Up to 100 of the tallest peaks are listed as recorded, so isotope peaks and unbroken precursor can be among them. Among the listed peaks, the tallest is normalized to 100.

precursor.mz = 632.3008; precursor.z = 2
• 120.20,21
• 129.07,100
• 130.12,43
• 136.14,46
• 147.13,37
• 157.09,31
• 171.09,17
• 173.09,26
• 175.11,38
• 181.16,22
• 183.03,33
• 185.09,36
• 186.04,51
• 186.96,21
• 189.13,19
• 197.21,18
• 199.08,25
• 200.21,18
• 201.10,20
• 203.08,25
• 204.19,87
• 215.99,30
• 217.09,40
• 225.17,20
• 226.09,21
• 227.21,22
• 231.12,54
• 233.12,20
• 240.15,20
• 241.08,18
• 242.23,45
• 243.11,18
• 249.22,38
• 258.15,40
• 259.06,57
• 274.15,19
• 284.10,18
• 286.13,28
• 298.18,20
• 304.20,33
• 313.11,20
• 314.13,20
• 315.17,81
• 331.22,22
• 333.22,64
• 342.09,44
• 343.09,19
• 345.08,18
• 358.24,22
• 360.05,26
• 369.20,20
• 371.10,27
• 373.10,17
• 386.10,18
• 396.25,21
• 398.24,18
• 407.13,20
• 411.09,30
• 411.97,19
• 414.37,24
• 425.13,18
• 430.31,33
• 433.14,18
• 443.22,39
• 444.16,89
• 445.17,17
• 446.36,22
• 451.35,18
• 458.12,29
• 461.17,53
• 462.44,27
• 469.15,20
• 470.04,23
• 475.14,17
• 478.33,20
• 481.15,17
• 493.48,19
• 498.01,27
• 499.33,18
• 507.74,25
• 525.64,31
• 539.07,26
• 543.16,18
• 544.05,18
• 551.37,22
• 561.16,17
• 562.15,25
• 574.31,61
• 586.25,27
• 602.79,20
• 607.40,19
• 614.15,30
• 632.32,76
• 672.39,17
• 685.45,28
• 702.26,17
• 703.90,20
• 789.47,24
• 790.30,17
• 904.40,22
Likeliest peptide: [Dehydrated]-EFTDSQLQEGK, almost certain, 99%
Molecular formula: C54H82N14O21
Calculated monoisotopic mass: 1262.5779 Da
Matched intensity: 21%
Bond coverage: 9 of 10
From protein: Transgelin (Tagln, P31232)
Taxon: Rattus norvegicus
Precursor neutral mass: 1262.587 Da
Interpreted peaks: 120.20: F immonium; 129.07: y1-H2O; 147.13: y1; 204.19: y2; 231.12: a2; 259.06: b2; 333.22: y3; 461.17: y4; 475.14: b4; 562.15: b5; 574.31: y5; 789.47: y7; 904.40: y8

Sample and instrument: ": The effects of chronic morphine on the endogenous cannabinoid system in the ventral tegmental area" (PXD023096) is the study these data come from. Biological source: Rattus norvegicus. Sample conditions: strain: Sprague Dawley; material: ventral tegmental area tissue; extract: RIPA lysate, SDS-PAGE in-gel trypsin digest. Note that the instrument was Orbitrap Fusion Lumos. Fragment masses are of low resolution, good to about 0.5 m/z.